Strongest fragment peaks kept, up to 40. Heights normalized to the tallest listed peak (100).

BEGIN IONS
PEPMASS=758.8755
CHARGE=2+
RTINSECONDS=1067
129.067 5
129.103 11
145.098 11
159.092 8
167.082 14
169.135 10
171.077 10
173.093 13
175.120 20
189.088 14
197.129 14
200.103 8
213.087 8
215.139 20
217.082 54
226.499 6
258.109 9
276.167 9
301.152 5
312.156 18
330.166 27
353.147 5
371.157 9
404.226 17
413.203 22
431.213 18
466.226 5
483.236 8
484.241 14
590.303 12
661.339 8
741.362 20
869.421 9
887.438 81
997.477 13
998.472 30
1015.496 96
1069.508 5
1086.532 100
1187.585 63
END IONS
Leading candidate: TDLTAQEPAWQTR
Certainty: almost certain, 99%
Mods: none | Formula: C65H101N19O23 | Mass error: +3.1 ppm | Cleavages seen: 10 of 12 | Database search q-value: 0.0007 | Organism: Escherichia coli | Stretches of unproven order: T1-D2, E7-P8
Peaks accounted for: {"int. TA-CO": 145.098, "imm W": 159.092, "int. TA": 173.093, "y1": 175.120, "a2": 189.088, "int. LT-H2O": 197.129, "int. AQ": 200.103, "int. LT": 215.139, "b2": 217.082, "int. QE": 258.109, "y2": 276.167, "int. TAQ": 301.152, "b3-H2O": 312.156, "b3": 330.166, "y3": 404.226, "b4-H2O": 413.203, "b4": 431.213, "int. PAWQ": 483.236, "b5-H2O": 484.241, "y4": 590.303, "y5": 661.339, "y6-NH3": 741.362, "y7-H2O": 869.421, "y7": 887.438, "y8-H2O": 997.477, "y8-NH3": 998.472, "y8": 1015.496, "y9-NH3": 1069.508, "y9": 1086.532, "y10": 1187.585}

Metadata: The sample originates from Escherichia coli. Experimental condition: strain: JW0336 (Keio collection, lacI deletion); material: affinity-purified Pdu microcompartments; treatment: L-arabinose induction; dose: 0.4% L-arabinose; time: 1 h induction; medium: M9 minimal medium with 0.2% glucose; extract: SDS-PAGE gel band tryptic digest; method: nanoLC C18, solariX XR FT-ICR, HCD MS/MS. Peptides were generated by digestion with trypsin. Precursor fragmentation: HCD.